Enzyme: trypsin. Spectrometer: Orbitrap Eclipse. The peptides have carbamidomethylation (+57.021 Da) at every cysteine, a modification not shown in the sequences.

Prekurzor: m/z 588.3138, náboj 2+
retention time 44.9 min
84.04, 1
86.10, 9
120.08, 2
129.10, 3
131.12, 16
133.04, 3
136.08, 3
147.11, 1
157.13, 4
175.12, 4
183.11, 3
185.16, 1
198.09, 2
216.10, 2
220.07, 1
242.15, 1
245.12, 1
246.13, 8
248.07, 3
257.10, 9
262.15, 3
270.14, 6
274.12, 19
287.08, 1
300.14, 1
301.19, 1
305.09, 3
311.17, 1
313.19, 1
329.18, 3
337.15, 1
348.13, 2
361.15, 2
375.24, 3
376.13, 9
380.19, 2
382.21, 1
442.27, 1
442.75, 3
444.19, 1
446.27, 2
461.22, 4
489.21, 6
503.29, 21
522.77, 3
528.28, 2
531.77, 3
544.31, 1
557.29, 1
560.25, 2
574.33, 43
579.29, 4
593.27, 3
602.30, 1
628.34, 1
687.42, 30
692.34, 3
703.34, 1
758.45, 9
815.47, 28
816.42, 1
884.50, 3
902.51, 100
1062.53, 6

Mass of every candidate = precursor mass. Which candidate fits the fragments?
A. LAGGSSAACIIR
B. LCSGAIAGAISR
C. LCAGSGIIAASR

LCSGAIAGAISR, choice B.

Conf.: 0.99
Ions assigned:
175.12  y1
262.15  y2
375.24  y3
446.27  y4
503.29  y5
574.33  y6
687.42  y7
758.45  y8
815.47  y9
902.51  y10
1062.53  y11
531.77  y11++
274.12  b2
361.15  b3
489.21  b5
602.30  b6
245.12  y2-NH3
884.50  y10-H2O
442.75  y10-H2O++
522.77  y11-H2O++
246.13  a2
461.22  a5
198.09  int SGA-H2O
216.10  int SGA
220.07  int CS-CO
242.15  int GAI
248.07  int CS
287.08  int CSG-H2O
305.09  int CSG
313.19  int GAIA
329.18  int SGAI
376.13  int CSGA
86.10  Imm-L/I
133.04  Imm-C(cam)